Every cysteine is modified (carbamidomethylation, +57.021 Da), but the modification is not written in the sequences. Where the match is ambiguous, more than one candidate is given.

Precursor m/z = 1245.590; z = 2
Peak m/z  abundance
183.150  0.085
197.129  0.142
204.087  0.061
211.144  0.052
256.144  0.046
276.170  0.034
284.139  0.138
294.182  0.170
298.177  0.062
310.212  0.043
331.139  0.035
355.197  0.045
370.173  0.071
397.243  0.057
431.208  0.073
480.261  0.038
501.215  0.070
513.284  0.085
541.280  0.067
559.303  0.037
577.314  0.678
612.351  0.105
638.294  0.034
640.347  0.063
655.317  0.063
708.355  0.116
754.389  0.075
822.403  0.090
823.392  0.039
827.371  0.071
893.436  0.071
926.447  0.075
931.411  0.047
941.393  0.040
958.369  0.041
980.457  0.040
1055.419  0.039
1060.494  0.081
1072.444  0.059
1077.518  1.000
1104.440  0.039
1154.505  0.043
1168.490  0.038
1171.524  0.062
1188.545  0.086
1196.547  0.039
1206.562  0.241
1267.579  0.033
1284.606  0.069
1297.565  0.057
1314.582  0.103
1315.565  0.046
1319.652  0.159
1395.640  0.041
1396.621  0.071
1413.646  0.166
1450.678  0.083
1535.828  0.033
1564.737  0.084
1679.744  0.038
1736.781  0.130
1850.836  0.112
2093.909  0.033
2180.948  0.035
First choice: VPISGWNGDNMLEPSANMPWFK [99%]
Modifications: none; Elemental formula: C113H164N28O32S2; Calculated mass: 2489.1508 Da; Share of listed intensity explained: 86%; Backbone bonds with an ion: 18 of 21; Observed mass: 2489.165 Da
Assignments: internal-PI-CO 183.150 | b2 197.129 | internal-PI 211.144 | internal-PW-CO 256.144 | y2-H2O 276.170 | internal-PW 284.139 | y2 294.182 | internal-PIS 298.177 | b3 310.212 | internal-SGW 331.139 | internal-PISG 355.197 | internal-PSAN 370.173 | b4 397.243 | internal-PWF 431.208 | y3 480.261 | internal-PSANM 501.215 | internal-PISGW 541.280 | y4-H2O 559.303 | y4 577.314 | a6 612.351 | b6 640.347 | internal-PISGWN 655.317 | y5 708.355 | b7 754.389 | y6 822.403 | y7 893.436 | b9 926.447 | y8 980.457 | y9-NH3 1060.494 | y9 1077.518 | b11-NH3 1154.505 | b11 1171.524 | y10-H2O 1188.545 | y10 1206.562 | b12-NH3 1267.579 | b12 1284.606 | y11 1319.652 | b13-H2O 1395.640 | b13-NH3 1396.621 | b13 1413.646 | y12 1450.678 | y13 1564.737 | y14 1679.744 | y15 1736.781 | y16 1850.836 | y18 2093.909 | y19 2180.948

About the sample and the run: The sample analysed here came from Homo sapiens. Conditions of this sample: strain: OVISE; material: cultured cells; genotype: ARID1A mutant with tet-inducible wild-type ARID1A; treatment: doxycycline (ARID1A induction); dose: 1 µg/ml; time: 96 h; medium: RPMI 1640 with 10% fetal calf serum. MS2 fragmentation method: HCD.